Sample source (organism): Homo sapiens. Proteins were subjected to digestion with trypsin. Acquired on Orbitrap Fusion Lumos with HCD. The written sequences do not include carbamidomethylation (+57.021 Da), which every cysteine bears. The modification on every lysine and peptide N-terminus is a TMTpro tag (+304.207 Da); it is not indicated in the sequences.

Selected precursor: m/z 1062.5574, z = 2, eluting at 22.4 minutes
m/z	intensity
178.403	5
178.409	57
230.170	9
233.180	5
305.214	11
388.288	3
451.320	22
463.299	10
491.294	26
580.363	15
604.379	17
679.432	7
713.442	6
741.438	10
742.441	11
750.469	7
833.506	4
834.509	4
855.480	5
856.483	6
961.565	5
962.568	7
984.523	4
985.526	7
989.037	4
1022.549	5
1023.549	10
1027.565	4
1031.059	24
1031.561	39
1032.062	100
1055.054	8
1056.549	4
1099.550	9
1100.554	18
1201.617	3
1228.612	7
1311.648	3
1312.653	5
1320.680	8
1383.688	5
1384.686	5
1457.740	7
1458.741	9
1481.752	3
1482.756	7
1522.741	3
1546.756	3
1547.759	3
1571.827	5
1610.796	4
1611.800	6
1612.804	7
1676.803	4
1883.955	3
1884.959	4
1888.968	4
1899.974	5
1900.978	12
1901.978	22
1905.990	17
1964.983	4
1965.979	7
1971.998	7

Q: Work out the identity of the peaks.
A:
y_1 +K: 451.320
y_2 +E: 580.363
y_3 +V: 679.432
y_4 +A: 750.469
y_9: 1383.688
b_1 +W: 491.294
b_2 +L: 604.379
b_3 +H: 741.438
b_4 +N: 855.480
b_5 +E: 984.523
b_6 +D: 1099.550
y_5-64: 833.506
y_6-64: 961.565
a_1: 463.299
a_3: 713.442
tag ion: 305.214
y_9+i: 1384.686

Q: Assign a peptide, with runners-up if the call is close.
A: {"WLHNEDQM(ox)AVEK": "confident, 99%"}